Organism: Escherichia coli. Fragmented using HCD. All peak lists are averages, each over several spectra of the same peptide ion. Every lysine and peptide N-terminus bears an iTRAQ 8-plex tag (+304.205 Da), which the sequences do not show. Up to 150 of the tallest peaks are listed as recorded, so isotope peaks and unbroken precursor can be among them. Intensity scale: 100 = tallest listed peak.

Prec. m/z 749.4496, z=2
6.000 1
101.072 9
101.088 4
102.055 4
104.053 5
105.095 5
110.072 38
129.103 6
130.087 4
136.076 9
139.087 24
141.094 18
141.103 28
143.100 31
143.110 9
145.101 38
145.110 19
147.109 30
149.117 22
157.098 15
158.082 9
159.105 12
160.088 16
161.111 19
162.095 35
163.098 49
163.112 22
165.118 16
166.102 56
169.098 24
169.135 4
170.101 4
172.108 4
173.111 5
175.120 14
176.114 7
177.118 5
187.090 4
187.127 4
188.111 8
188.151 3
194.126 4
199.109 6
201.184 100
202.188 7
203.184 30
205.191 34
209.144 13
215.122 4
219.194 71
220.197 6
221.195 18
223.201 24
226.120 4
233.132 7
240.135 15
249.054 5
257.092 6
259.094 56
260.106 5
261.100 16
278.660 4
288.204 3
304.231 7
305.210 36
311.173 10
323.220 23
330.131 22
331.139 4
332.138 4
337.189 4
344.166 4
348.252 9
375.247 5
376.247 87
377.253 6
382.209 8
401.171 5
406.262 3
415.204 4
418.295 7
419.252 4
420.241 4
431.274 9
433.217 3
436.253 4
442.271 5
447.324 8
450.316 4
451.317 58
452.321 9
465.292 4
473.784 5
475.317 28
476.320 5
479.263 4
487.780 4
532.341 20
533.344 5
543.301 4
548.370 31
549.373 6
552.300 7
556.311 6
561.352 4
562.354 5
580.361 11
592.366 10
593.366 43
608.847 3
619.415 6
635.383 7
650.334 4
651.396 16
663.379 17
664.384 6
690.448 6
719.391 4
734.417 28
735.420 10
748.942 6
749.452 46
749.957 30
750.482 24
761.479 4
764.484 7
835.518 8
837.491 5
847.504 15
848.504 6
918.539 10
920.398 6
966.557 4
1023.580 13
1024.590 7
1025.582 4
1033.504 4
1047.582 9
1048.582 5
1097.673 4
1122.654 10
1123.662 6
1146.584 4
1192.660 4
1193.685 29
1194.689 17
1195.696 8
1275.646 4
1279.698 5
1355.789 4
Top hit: AVGMAIAEK
Confidence: 0.99
Other contenders: none in contention
Mods: only the fixed ones | Formula: C52[13C]14H116N16[15N]2O18S | Intensity explained: 28% | Bonds covered: 8 of 8 | Protein match: Transketolase 1 (tktA, P27302) | Location: 123-131 | Protein's organism: Escherichia coli
Identified fragments:
y1: 451.317
y2: 580.361
y3: 651.396
y4: 764.484
y5: 835.518
y6: 966.557
y7: 1023.580
y8: 1122.654
b1: 376.247
b2: 475.317
b3: 532.341
b4: 663.379
b5: 734.417
b6: 847.504
b7: 918.539
b8: 1047.582
y2-18: 562.354
a1: 348.252
a2: 447.324
a4: 635.383
precursor^2: 749.452
int. GMA: 260.106
imm(E): 102.055
imm(M): 104.053
whole tag: 305.210
b1 13C: 377.253
y1 13C: 452.321
b2 13C: 476.320
b3 13C: 533.344
b4 13C: 664.384
b5 13C: 735.420
precursor^2 13C: 749.957
b6 13C: 848.504
y7 13C: 1024.590
y7 13C2: 1025.582
b8 13C: 1048.582
y8 13C: 1123.662